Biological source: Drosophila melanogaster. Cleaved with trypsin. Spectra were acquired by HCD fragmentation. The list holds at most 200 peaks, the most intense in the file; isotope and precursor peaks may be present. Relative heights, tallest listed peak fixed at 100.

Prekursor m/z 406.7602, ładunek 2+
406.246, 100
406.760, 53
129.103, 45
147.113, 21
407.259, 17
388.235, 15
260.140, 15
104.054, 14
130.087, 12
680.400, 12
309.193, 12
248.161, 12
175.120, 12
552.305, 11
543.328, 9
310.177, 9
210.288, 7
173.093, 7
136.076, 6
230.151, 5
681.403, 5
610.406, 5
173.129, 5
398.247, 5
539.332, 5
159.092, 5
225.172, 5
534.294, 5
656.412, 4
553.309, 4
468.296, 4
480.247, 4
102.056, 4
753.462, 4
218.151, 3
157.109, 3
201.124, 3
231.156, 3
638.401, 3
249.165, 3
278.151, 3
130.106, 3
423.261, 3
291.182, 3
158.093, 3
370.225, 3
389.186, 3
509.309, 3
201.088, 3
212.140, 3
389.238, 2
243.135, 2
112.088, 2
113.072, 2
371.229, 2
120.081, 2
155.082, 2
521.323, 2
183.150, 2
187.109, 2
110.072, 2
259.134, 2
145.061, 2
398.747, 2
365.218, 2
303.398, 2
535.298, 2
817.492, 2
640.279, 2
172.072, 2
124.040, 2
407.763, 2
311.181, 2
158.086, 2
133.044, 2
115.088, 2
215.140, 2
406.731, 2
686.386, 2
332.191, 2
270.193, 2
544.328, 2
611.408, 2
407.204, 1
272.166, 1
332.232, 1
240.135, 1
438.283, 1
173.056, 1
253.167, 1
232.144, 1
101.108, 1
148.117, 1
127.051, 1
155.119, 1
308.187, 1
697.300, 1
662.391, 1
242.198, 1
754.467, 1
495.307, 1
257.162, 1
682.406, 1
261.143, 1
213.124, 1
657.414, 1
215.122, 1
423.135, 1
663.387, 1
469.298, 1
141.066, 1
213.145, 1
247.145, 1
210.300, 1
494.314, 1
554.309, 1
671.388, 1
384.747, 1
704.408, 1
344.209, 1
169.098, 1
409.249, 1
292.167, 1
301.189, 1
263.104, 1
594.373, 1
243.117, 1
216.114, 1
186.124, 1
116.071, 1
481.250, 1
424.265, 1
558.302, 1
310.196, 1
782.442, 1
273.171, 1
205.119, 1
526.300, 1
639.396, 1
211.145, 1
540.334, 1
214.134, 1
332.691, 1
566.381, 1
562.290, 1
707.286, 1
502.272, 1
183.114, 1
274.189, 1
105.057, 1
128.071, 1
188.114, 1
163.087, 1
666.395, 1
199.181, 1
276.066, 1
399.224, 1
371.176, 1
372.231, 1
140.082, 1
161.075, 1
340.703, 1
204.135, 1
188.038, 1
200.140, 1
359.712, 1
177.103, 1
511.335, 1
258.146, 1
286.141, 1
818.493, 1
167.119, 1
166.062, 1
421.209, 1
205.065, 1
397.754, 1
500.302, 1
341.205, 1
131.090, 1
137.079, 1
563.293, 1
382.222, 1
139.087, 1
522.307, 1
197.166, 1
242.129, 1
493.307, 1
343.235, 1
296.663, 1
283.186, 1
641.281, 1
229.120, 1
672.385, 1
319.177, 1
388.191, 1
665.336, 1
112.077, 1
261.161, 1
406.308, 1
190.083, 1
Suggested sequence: RLPATVR
Assignment confidence: 65%
Lower-ranked matches: none found
Explained peaks:
precursor++ 406.760
precursor++ isotope 407.259
y(1)+ 175.120
y(5)+ 543.328
a(6)+ 610.406
precursor-NH3++ 398.247
b(5)+ 539.332
y(6)+ 656.412
y(1)-H2O+ 157.109
b(6)+ 638.401
y(1)-NH3+ 158.093
immonium R-NH3 112.088
b(5)-H2O+ 521.323
precursor-NH3++ isotope 398.747
precursor++ 2nd isotope 407.763
b(2)+ 270.193
y(5)+ isotope 544.328
a(6)+ isotope 611.408
y(5)++ 272.166
b(4)+ 438.283
b(2)-NH3+ 253.167
a(2)+ 242.198
y(2)-NH3+ 257.162
y(6)+ isotope 657.414
y(5)-NH3+ 526.300
b(5)+ isotope 540.334
y(2)+ 274.189
a(5)+ 511.335
precursor-H2O++ 397.754
b(5)-NH3+ 522.307
b(5)-H2O++ 261.161